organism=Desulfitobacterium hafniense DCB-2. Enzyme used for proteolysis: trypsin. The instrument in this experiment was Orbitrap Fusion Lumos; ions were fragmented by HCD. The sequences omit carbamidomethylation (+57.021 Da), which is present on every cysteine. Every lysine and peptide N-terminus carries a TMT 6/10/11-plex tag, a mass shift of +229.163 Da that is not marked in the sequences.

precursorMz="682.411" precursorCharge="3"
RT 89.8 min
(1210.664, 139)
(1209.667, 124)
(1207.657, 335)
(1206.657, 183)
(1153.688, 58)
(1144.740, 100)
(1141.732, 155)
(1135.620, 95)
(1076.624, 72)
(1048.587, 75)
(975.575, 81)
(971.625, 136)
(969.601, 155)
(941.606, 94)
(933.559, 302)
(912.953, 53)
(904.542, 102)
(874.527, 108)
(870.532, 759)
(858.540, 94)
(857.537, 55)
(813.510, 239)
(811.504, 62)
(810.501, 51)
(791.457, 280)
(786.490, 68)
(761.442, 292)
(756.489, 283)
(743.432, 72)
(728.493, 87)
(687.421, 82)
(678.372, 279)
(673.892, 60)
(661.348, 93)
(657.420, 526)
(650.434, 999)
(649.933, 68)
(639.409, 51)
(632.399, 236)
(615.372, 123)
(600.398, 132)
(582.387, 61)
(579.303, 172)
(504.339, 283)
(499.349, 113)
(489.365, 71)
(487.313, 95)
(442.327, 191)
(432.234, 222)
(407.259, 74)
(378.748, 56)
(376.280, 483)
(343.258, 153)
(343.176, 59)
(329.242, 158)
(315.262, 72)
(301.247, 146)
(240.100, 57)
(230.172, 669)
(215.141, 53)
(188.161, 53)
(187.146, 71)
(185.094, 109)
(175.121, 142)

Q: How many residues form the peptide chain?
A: 16 residues long.

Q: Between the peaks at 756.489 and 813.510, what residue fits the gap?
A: The spacing of 57.021 matches glycine (G), whose residue mass is 57.021.

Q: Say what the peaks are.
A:
- y(1) +K, 376.280
- y(2) +Q, 504.339
- y(3) +Q, 632.399
- y(4) +E, 761.442
- y(5) +L, 874.527
- y(6) +T, 975.575
- y(7) +T, 1076.624
- b(1) +I, 343.258
- b(2) +V, 442.327
- b(3) +G, 499.349
- b(4) +T, 600.398
- b(5) +G, 657.420
- b(6) +V, 756.489
- b(7) +G, 813.510
- b(8) +G, 870.532
- b(9) +V, 969.601
- y(2)-NH3, 487.313
- y(3)-NH3, 615.372
- y(4)-H2O, 743.432
- b(4)-H2O, 582.387
- b(5)-H2O, 639.409
- b(11)-H2O, 1153.688
- a(1), 315.262
- a(6), 728.493
- a(9), 941.606
- int(TL-CO), 187.146
- int(TL), 215.141
- cleaved tag, 230.172

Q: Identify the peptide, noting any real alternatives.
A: IVGTGVGGVTTLEQQK
Match confidence: 99%
Next best: nothing close

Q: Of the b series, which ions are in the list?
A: b1, b2, b3, b4, b5, b6, b7, b8 and b9.

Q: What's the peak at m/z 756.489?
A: m/z 756.489, ion b(6), the first 6 residues (IVGTGV), charge 1+.